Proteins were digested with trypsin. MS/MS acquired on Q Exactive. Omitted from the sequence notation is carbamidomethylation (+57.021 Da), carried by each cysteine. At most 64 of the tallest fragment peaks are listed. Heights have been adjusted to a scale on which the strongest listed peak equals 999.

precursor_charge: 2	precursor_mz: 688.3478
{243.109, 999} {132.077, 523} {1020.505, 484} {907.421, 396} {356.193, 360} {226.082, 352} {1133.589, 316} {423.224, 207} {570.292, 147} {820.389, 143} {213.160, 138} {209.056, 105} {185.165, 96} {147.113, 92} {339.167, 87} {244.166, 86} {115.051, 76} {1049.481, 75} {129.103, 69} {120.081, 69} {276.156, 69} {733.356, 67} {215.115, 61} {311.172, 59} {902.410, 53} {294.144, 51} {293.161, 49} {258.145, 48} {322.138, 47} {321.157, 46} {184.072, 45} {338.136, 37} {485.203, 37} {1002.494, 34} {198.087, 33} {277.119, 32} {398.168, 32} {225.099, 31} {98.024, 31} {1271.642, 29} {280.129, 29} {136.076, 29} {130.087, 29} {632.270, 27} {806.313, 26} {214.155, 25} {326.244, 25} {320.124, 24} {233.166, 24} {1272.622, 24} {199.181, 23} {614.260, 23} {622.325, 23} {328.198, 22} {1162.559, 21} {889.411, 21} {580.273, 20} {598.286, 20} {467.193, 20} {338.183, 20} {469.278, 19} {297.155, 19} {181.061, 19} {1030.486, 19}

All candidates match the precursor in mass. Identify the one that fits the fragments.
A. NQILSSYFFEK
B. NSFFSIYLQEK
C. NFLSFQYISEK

A: NQILSSYFFEK.

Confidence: secure, 99%
Fragment assignments: y1 at 147.113; y2 at 276.156; y3 at 423.224; y4 at 570.292; y5 at 733.356; y6 at 820.389; y7 at 907.421; y8 at 1020.505; y9 at 1133.589; b2 at 243.109; b3 at 356.193; b4 at 469.278; y1-H2O at 129.103; y1-NH3 at 130.087; y2-H2O at 258.145; y7-H2O at 889.411; y8-H2O at 1002.494; y10-H2O++ at 622.325; b2-H2O at 225.099; b2-NH3 at 226.082; b3-H2O at 338.183; b3-NH3 at 339.167; a2 at 215.115; a3 at 328.198; internal FE at 277.119; internal SSY-H2O at 320.124; internal SSY at 338.136; internal SYF at 398.168; internal SSYF at 485.203; imm. F at 120.081; imm. Y at 136.076